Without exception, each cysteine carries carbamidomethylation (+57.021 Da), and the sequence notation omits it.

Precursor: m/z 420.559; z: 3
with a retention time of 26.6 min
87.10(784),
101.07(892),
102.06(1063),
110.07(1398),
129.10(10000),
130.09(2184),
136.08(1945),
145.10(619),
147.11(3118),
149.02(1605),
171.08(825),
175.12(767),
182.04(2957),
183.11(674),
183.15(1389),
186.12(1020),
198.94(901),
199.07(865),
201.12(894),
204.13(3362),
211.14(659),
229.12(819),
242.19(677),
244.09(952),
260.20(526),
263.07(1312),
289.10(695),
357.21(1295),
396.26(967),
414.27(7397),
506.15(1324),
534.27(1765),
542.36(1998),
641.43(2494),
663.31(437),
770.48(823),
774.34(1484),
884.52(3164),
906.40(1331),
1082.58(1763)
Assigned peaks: 147.11 = y1; 204.13 = y2; 414.27 = y4; 542.36 = y5; 641.43 = y6; 770.48 = y7; 884.52 = y8; 229.12 = b2; 129.10 = y1-H2O; 130.09 = y1-NH3; 186.12 = y2-H2O; 396.26 = y4-H2O; 1082.58 = y10-CH4SO; 201.12 = a2; 357.21 = internal-EVK; 506.15 = internal-DM[Oxidation]NE; 102.06 = Imm-E
Proposed sequence: IDM[Oxidation]NEVKPIGK (prob. 99%)
Modifications: oxidation on M3; Chemical formula: C54H94N14O18S; Explained intensity: 63%; Cleavages seen: 8 of 10; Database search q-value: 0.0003; Protein match: PKS_ER domain-containing protein (A0A5K4F542); Location: 1701-1711; Order not shown by the fragments: I1-D2, P8-I9

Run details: Organism(s): Schistosoma mansoni. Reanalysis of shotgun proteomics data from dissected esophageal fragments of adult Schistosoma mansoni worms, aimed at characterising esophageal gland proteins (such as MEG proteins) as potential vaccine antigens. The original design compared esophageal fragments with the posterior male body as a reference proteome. Conditions of this sample: material: esophageal fragment of adult worm; time: adult, 45 days after mouse infection. Digested with trypsin. Instrument of acquisition: Q Exactive HF.